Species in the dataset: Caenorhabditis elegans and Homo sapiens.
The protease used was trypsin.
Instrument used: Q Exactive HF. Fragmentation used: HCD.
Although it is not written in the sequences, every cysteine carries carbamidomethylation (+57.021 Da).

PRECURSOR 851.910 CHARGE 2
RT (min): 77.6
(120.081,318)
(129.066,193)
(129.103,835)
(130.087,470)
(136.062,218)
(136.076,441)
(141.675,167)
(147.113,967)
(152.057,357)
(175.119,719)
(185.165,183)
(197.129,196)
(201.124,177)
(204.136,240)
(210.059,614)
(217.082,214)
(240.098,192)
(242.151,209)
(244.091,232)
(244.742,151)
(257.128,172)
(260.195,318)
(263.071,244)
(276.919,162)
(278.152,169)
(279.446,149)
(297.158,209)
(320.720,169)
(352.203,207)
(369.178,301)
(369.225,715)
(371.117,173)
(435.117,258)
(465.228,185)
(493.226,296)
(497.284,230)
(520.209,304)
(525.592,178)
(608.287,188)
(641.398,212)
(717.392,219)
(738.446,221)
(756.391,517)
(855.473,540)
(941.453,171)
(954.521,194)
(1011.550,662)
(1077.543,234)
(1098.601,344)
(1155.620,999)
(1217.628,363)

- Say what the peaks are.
  y12 (1155.620), y1 (175.119), y3 (369.225), y10 (1011.550), y8 (855.473), y7 (756.391), y11 (1098.601), b4 (435.117), b2 (263.071), y4 (497.284), y3-NH3 (352.203), y9 (954.521), b4-CH4SO (371.117)

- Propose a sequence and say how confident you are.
  M(+15.99)DDGLGSGVVTASQPPR
Estimated confidence: secure, 99%

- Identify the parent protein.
  Muscle M-line assembly protein unc-89 (unc-89, O01761, Caenorhabditis elegans), residues 5686 to 5702.

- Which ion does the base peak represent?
  It is y12 at m/z 1155.620: the last 12 residues (GSGVVTASQPPR), charge 1+.

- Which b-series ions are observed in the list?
  b2 and b4.

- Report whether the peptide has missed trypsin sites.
  Zero missed sites.